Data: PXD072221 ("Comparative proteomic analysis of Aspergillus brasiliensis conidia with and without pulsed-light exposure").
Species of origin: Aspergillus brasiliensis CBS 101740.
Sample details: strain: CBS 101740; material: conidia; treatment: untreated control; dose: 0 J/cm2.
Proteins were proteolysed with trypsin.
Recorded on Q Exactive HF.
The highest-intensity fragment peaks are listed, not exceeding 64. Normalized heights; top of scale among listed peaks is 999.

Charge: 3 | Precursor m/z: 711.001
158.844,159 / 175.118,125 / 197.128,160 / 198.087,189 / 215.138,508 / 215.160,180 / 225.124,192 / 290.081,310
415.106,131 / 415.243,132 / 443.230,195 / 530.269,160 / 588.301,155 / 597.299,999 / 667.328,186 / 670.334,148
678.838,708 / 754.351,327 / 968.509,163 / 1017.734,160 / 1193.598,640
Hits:
1) ELGSC(+57.02)EVYPQTLSHSPNGR [0.90]
Molecular formula: C89H139N27O32S
Calculated monoisotopic mass: 2129.9800 Da
Observed mass: 2129.981 Da
What each peak is: 175.118 [y1], 215.138 [a2], 225.124 [b2-H2O], 290.081 [internal C(+57.02)E], 443.230 [y4], 530.269 [y5], 588.301 [y11-H2O++], 597.299 [y11++], 667.328 [y6], 670.334 [y12-NH3++], 678.838 [y12++], 754.351 [y7], 968.509 [y9], 1193.598 [y11]